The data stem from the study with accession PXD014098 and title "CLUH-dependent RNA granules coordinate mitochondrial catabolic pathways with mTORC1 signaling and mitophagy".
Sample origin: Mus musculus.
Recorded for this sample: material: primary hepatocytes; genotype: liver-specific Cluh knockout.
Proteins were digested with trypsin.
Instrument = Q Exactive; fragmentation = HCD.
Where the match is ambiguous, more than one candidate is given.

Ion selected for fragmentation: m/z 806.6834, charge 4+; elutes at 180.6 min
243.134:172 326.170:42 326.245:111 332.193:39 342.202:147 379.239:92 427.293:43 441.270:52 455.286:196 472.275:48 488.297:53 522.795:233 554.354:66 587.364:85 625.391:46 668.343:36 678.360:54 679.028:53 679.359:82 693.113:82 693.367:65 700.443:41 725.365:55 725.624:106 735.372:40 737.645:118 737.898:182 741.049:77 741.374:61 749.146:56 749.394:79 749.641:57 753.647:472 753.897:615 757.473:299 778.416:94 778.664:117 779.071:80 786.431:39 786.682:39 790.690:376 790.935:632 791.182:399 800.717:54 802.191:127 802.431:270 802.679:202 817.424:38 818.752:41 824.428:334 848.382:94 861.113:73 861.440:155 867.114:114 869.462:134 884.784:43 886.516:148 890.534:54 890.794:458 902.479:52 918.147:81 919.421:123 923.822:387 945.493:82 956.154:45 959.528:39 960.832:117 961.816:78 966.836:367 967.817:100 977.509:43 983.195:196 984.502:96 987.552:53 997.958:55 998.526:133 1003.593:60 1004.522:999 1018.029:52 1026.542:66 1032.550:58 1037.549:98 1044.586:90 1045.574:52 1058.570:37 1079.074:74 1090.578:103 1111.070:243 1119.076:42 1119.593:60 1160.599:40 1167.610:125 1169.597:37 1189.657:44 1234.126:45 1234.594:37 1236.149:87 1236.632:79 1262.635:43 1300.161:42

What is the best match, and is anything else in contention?
LVLEVAQHLGESTVRTIAM[Oxidation]DGTEGLVRGQK - confident, 99%

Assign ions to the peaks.
y3 at 332.193, y4 at 488.297, y5 at 587.364, y6 at 700.443, y7 at 757.473, y7^2 at 379.239, y8 at 886.516, y9 at 987.552, y10 at 1044.586, y10^2 at 522.795, y19^2 at 1018.029, y19^3 at 679.028, y21^2 at 1111.070, y21^3 at 741.049, y22^2 at 1167.610, y23^2 at 1236.149, y23^3 at 824.428, y24^2 at 1300.161, y24^3 at 867.114, y25^3 at 890.794, y26^3 at 923.822, y27^3 at 966.836, y28^3 at 1004.522, y28^4 at 753.647, y29^3 at 1037.549, y29^4 at 778.416, b3 at 326.245, b4 at 455.286, b5 at 554.354, b6 at 625.391, b9 at 1003.593, b11 at 1189.657, b18^2 at 959.528, b20^2 at 1090.578, b21^2 at 1119.076, b22^2 at 1169.597, b23^2 at 1234.126, b24^2 at 1262.635, b29^3 at 1026.542, y21-CH4SO^2 at 1079.074, b22-H2O^2 at 1160.599, a4 at 427.293, precursor-CH4SO^4 at 790.690, precursor-H2O^4 at 802.191, precursor-NH3^4 at 802.431, internal LE at 243.134, internal VLE at 342.202, internal VLEV at 441.270, y19^3 M+1 at 679.359, y28^4 M+1 at 753.897, y29^4 M+1 at 778.664, precursor-CH4SO^4 M+1 at 790.935, precursor-CH4SO^4 M+2 at 791.182, precursor-NH3^4 M+1 at 802.679